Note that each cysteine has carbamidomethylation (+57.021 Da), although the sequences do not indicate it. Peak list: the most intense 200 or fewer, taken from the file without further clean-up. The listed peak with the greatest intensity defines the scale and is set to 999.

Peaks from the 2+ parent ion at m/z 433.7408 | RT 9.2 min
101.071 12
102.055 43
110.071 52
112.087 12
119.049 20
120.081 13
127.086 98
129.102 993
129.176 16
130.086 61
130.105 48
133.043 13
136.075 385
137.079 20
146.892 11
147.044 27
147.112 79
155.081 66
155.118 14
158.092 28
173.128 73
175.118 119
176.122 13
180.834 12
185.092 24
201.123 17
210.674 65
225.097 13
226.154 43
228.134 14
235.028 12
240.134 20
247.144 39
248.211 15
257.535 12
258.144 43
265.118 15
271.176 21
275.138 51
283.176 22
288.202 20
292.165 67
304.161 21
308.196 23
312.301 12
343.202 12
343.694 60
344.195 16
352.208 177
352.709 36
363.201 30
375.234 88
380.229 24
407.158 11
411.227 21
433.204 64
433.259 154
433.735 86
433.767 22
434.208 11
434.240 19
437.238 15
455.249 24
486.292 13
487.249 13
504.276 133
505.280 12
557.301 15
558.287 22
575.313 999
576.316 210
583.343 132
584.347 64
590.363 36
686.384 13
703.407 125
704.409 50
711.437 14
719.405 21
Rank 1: YKAESLR
Certainty: 98%
Mods: none
Calculated monoisotopic mass: 865.4658 Da
Error: +1.5 ppm
Intensity explained: 52%
Measured neutral mass: 865.467 Da
Order not shown by the fragments: none
Identified fragments:
  102.055 imm(E)
  112.087 imm(R-NH3)
  136.075 imm(Y)
  137.079 imm(Y) 13C
  158.092 y1-NH3
  173.128 int(SL-CO)
  175.118 y1
  176.122 y1 13C
  201.123 int(SL)
  271.176 y2-NH3
  275.138 b2-NH3
  288.202 y2
  292.165 b2
  343.202 y6-H2O²⁺
  343.694 y6-NH3²⁺
  344.195 y6-NH3²⁺ 13C
  352.208 y6²⁺
  352.709 y6²⁺ 13C
  363.201 b3
  375.234 y3
  487.249 y4-NH3
  504.276 y4
  505.280 y4 13C
  557.301 y5-H2O
  558.287 y5-NH3
  575.313 y5
  576.316 y5 13C
  686.384 y6-NH3
  703.407 y6
  704.409 y6 13C

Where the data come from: In terms of species, the sample is from Actinia fragacea. The sample: extract: SDT buffer protein extract, trypsin digest. Digest: trypsin. What were the spectra measured on? Q Exactive HF.